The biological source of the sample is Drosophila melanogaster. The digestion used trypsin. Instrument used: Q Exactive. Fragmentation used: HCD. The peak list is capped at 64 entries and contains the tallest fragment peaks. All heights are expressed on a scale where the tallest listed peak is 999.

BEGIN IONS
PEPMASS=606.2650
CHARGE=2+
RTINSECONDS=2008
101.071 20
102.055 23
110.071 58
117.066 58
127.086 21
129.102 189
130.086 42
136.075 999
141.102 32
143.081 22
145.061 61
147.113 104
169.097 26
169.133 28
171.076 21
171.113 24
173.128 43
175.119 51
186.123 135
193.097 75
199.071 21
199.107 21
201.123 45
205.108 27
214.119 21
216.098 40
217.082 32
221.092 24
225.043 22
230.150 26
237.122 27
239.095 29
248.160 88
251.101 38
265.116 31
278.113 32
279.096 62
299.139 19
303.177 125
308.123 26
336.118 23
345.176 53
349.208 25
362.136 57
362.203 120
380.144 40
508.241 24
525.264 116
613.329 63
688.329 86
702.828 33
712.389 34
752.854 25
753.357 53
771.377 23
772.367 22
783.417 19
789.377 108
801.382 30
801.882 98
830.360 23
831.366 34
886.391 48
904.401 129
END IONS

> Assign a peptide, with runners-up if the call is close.
* SGYDTYYNTK (0.99)

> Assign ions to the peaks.
147.113: y1 +K
248.160: y2 +T
362.203: y3 +N
525.264: y4 +Y
688.329: y5 +Y
789.377: y6 +T
904.401: y7 +D
145.061: b2 +SG
308.123: b3 +Y
129.102: y1-H2O
130.086: y1-NH3
230.150: y2-H2O
345.176: y3-NH3
508.241: y4-NH3
886.391: y7-H2O
117.066: a2
193.097: internal-GY-CO
199.071: internal-DT-H2O
216.098: internal-NT
217.082: internal-DT
221.092: internal-GY
237.122: internal-TY-CO
251.101: internal-YD-CO
265.116: internal-TY
278.113: internal-YN
279.096: internal-YD
336.118: internal-GYD
362.136: internal-YDT-H2O
380.144: internal-YDT
136.075: Y immonium

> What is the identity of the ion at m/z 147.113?
That's y1 at m/z 147.113, in other words the last residue (K), charge 1+.